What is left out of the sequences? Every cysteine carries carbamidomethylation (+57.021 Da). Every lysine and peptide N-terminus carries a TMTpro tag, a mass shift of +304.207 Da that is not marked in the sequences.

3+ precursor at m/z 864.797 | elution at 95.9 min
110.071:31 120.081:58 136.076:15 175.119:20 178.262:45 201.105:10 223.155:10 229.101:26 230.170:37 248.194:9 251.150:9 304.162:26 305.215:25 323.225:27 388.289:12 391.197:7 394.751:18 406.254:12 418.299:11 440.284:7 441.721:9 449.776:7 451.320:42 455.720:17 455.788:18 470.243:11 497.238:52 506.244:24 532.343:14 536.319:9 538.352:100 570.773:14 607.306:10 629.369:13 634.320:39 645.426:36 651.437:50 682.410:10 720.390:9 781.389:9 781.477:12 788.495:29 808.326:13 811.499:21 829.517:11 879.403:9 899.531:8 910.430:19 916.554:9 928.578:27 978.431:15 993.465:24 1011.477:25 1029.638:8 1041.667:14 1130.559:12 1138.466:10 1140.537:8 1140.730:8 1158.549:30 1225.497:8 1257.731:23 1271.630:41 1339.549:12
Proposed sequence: LNLPSVLVLNSCGITCAGDER
Reliability: high, 90%
Monoisotopic mass: 2591.3372 Da
Cleavages seen: 14 of 20
Protein's organism: Mus musculus
Precursor neutral mass: 2591.369 Da
Order not fixed by the main ion series: P4-S5, G13-I14, T15-D19
Marked peaks:
110.071 31 unassigned
120.081 58 unassigned
136.076 15 unassigned
175.119 20 y1
178.262 45 unassigned
201.105 10 unassigned
223.155 10 unassigned
229.101 26 unassigned
230.170 37 unassigned
248.194 9 unassigned
251.150 9 unassigned
304.162 26 y2
305.215 25 intact tag
323.225 27 unassigned
388.289 12 unassigned
391.197 7 unassigned
394.751 18 unassigned
406.254 12 unassigned
418.299 11 b1
440.284 7 unassigned
441.721 9 unassigned
449.776 7 unassigned
451.320 42 unassigned
455.720 17 unassigned
455.788 18 unassigned
470.243 11 unassigned
497.238 52 unassigned
506.244 24 unassigned
532.343 14 b2
536.319 9 unassigned
538.352 100 unassigned
570.773 14 unassigned
607.306 10 unassigned
629.369 13 unassigned
634.320 39 unassigned
645.426 36 b3
651.437 50 unassigned
682.410 10 unassigned
720.390 9 unassigned
781.389 9 unassigned
781.477 12 unassigned
788.495 29 unassigned
808.326 13 y7
811.499 21 b5-H2O
829.517 11 b5
879.403 9 unassigned
899.531 8 unassigned
910.430 19 unassigned
916.554 9 unassigned
928.578 27 b6
978.431 15 y9
993.465 24 unassigned
1011.477 25 unassigned
1029.638 8 unassigned
1041.667 14 b7
1130.559 12 unassigned
1138.466 10 y10
1140.537 8 unassigned
1140.730 8 b8
1158.549 30 unassigned
1225.497 8 y11
1257.731 23 unassigned
1271.630 41 unassigned
1339.549 12 y12

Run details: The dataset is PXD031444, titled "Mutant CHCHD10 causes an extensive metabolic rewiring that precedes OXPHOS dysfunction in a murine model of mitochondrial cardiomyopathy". Species of origin: Mus musculus. Sample conditions: material: heart. enzyme=trypsin. Instrument: Orbitrap Fusion Lumos, HCD.